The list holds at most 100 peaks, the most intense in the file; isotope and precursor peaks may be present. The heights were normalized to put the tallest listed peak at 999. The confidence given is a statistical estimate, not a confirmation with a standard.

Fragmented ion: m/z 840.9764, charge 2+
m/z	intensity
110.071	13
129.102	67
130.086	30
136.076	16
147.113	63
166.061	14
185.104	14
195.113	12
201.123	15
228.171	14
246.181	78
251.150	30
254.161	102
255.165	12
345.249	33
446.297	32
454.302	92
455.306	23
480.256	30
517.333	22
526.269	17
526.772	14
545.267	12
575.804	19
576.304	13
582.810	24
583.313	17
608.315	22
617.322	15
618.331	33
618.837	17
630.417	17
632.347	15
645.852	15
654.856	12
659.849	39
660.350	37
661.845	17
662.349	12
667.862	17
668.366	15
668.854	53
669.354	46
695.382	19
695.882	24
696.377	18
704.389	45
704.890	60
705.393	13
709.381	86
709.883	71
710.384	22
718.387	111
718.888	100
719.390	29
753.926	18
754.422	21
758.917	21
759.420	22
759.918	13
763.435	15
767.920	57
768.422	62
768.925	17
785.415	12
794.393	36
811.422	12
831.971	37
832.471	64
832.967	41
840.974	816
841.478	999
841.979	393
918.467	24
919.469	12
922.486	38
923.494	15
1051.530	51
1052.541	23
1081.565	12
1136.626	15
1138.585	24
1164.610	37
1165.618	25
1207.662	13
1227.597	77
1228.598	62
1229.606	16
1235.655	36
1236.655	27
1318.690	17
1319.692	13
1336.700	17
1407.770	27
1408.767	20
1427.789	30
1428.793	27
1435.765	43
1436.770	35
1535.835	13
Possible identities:
1. PRPEQWKEIATVVK	firm, 99%
PTMs: none; Calculated monoisotopic mass: 1679.9359 Da; Intensity explained: 83%; Bond coverage: 11 of 13; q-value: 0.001; Neutral mass: 1679.938 Da; Order not shown by the fragments: P1-R2, P3-E4
Fragment matches: 129.102 y1-H2O | 130.086 y1-NH3 | 147.113 y1 | 201.123 internal-TV | 228.171 y2-H2O | 246.181 y2 | 254.161 b2 | 255.165 b2 isotope | 345.249 y3 | 446.297 y4 | 480.256 b4 | 517.333 y5 | 526.269 b8++ | 526.772 b8++ isotope | 582.810 b9++ | 583.313 b9++ isotope | 608.315 b5 | 618.331 b10++ | 618.837 b10++ isotope | 630.417 y6 | 659.849 b11-H2O++ | 660.350 b11-H2O++ isotope | 668.854 b11++ | 669.354 b11++ isotope | 709.381 b12-H2O++ | 709.883 b12-H2O++ isotope | 710.384 b12-H2O++ 2nd isotope | 718.387 b12++ | 718.888 b12++ isotope | 719.390 b12++ 2nd isotope | 758.917 b13-H2O++ | 759.420 b13-H2O++ isotope | 759.918 b13-H2O++ 2nd isotope | 767.920 b13++ | 768.422 b13++ isotope | 768.925 b13++ 2nd isotope | 794.393 b6 | 831.971 precursor-H2O++ | 832.471 precursor-H2O++ isotope | 832.967 precursor-H2O++ 2nd isotope | 840.974 precursor++ | 841.478 precursor++ isotope | 841.979 precursor++ 2nd isotope | 922.486 b7 | 923.494 b7 isotope | 1051.530 b8 | 1052.541 b8 isotope | 1136.626 a9 | 1164.610 b9 | 1165.618 b9 isotope | 1207.662 a10 | 1235.655 b10 | 1236.655 b10 isotope | 1318.690 b11-H2O | 1319.692 b11-H2O isotope | 1336.700 b11 | 1407.770 a12 | 1408.767 a12 isotope | 1427.789 y12 | 1428.793 y12 isotope | 1435.765 b12 | 1436.770 b12 isotope

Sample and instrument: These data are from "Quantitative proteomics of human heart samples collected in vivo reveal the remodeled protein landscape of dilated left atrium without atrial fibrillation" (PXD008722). The sample was taken from Homo sapiens. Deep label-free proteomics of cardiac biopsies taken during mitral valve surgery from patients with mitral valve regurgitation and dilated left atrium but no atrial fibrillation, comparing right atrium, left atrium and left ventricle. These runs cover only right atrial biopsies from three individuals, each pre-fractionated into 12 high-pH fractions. Peptides were produced with trypsin as the protease. The measurements used Q Exactive as the mass spectrometer and HCD for fragmentation.